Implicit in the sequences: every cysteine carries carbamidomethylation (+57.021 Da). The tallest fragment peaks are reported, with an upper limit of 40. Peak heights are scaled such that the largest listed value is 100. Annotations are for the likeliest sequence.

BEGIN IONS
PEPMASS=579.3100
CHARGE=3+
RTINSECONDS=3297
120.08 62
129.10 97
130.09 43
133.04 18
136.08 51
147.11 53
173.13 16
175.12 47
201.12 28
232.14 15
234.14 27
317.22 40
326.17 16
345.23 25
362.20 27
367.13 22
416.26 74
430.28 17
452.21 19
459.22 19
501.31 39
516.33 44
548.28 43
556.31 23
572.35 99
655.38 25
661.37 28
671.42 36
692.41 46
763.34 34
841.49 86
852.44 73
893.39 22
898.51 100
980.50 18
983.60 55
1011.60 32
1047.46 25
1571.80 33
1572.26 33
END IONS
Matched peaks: 175.12 is y1, 232.14 is y2, 345.23 is y3, 416.26 is y4, 692.41 is y6, 852.44 is y7, 980.50 is y8, 556.31 is b5, 655.38 is b6, 133.04 is immonium C(cam), 136.08 is immonium Y
Top hit: KDIAQVTQCIYALGR [0.50] or KDIAQVTQCLYALGR [0.50]
These differ only by I and L, which have the same mass.
Observed mass: 1734.908 Da
Further peaks fit a co-eluting peptide: RFVLPLDGLK/2 at m/z 579.36, with 147.11 is y1, 317.22 is y3, 516.33 is b4, 841.49 is b7, 898.51 is b8, 1011.60 is b9

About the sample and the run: Organism: Schistosoma mansoni. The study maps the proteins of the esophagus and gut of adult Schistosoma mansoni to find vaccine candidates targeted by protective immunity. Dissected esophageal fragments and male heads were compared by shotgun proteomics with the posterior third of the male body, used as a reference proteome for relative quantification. Sample conditions: material: esophageal fragment; time: adult, 45 days after mouse infection. Peptides were produced with trypsin as the protease.